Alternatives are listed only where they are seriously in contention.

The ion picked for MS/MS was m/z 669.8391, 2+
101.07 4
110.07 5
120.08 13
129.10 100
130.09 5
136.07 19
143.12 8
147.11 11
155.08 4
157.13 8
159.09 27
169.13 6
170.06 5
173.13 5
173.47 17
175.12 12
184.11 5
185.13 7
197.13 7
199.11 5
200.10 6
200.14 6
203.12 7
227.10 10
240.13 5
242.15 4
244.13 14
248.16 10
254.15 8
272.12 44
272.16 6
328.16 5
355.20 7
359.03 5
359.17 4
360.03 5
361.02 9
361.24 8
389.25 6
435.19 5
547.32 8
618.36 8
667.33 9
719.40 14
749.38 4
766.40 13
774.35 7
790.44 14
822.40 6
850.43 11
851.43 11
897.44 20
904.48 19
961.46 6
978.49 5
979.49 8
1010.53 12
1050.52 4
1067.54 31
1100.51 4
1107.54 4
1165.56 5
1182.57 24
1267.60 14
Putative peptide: [Carbamidomethyl]-VDYNATAWLTK
How sure: good
Chemical formula: C61H91N15O19
Theoretical neutral mass: 1337.6616 Da
Precursor error: +1.6 ppm
Explained intensity: 52%
Cleavages seen: 10 of 10
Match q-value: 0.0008
Protein match: Myosin-11-like isoform X1 (ROHU_015601, A0A498NNZ3)
Organism: Labeo rohita
Precursor neutral mass: 1337.664 Da
Assignments:
101.07 4 = ?
110.07 5 = ?
120.08 13 = ?
129.10 100 = a1
130.09 5 = y1-NH3
136.07 19 = imm Y
143.12 8 = ?
147.11 11 = y1
155.08 4 = ?
157.13 8 = ?
159.09 27 = imm W
169.13 6 = ?
170.06 5 = ?
173.13 5 = ?
173.47 17 = ?
175.12 12 = ?
184.11 5 = ?
185.13 7 = ?
197.13 7 = ?
199.11 5 = ?
200.10 6 = ?
200.14 6 = ?
203.12 7 = ?
227.10 10 = ?
240.13 5 = ?
242.15 4 = ?
244.13 14 = a2
248.16 10 = y2
254.15 8 = ?
272.12 44 = b2
272.16 6 = ?
328.16 5 = ?
355.20 7 = ?
359.03 5 = ?
359.17 4 = int. TAW
360.03 5 = ?
361.02 9 = ?
361.24 8 = y3
389.25 6 = ?
435.19 5 = b3
547.32 8 = y4
618.36 8 = y5
667.33 9 = ?
719.40 14 = y6
749.38 4 = ?
766.40 13 = ?
774.35 7 = ?
790.44 14 = y7
822.40 6 = ?
850.43 11 = ?
851.43 11 = ?
897.44 20 = ?
904.48 19 = y8
961.46 6 = ?
978.49 5 = ?
979.49 8 = ?
1010.53 12 = ?
1050.52 4 = y9-NH3
1067.54 31 = y9
1100.51 4 = ?
1107.54 4 = ?
1165.56 5 = ?
1182.57 24 = y10
1267.60 14 = ?

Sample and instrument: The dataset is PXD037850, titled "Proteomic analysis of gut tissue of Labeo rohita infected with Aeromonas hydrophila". The sample was sourced from Labeo rohita. Recorded for this sample: material: intestine tissue; treatment: vehicle (PBS injection); time: 48 hours post infection. The proteins had been digested by trypsin. Peptides were fragmented with HCD and the spectra were recorded on Orbitrap Fusion.